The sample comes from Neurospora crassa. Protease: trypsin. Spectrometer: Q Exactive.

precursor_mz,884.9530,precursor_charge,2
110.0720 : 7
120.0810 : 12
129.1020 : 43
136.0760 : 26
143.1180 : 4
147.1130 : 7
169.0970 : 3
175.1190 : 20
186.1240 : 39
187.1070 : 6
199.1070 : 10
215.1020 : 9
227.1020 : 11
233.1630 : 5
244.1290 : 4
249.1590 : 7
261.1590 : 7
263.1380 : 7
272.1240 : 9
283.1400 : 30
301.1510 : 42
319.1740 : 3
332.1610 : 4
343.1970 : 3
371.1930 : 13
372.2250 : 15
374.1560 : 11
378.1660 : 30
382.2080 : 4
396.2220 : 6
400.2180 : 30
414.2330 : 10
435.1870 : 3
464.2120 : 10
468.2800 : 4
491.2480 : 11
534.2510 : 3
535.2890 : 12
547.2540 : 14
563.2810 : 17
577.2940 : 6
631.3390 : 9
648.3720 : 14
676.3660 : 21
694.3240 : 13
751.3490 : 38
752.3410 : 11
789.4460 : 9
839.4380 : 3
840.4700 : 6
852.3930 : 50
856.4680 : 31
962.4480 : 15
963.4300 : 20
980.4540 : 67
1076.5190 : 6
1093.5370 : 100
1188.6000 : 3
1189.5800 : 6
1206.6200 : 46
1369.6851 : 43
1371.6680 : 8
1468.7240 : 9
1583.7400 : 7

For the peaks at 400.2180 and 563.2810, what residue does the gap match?
Observed difference: 163.0630. Matching residue: tyrosine (Y). Residue mass: 163.0633.

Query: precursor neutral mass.
A neutral mass of 1767.891 Da follows from (m/z − 1.00728) × 2.

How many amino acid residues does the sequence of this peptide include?
Residue count: 17.

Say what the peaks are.
- y1 +R, 175.1190
- y3 +GS, 319.1740
- y6 +GGN, 547.2540
- y7 +F, 694.3240
- y8 +G, 751.3490
- y9 +T, 852.3930
- y10 +Q, 980.4540
- y11 +I, 1093.5370
- y12 +I, 1206.6200
- y13 +Y, 1369.6851
- b2 +GK, 186.1240
- b3 +D, 301.1510
- b4 +V, 400.2180
- b5 +Y, 563.2810
- b6 +I, 676.3660
- b7 +I, 789.4460
- y10-H2O, 962.4480
- y10-NH3, 963.4300
- y11-NH3, 1076.5190
- y12-H2O, 1188.6000
- y12-NH3, 1189.5800
- b2-NH3, 169.0970
- b3-H2O, 283.1400
- b4-H2O, 382.2080
- b12-H2O++, 631.3390
- a4, 372.2250
- a5, 535.2890
- a6, 648.3720
- int(DV-CO), 187.1070
- int(DV), 215.1020
- int(KD), 244.1290
- int(VY), 263.1380
- int(KDV), 343.1970
- int(DVY), 378.1660
- int(DVYI), 491.2480
- Imm-F, 120.0810
- Imm-Y, 136.0760

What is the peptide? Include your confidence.
1. GKDVYIIQTGFGGNGSR: 99%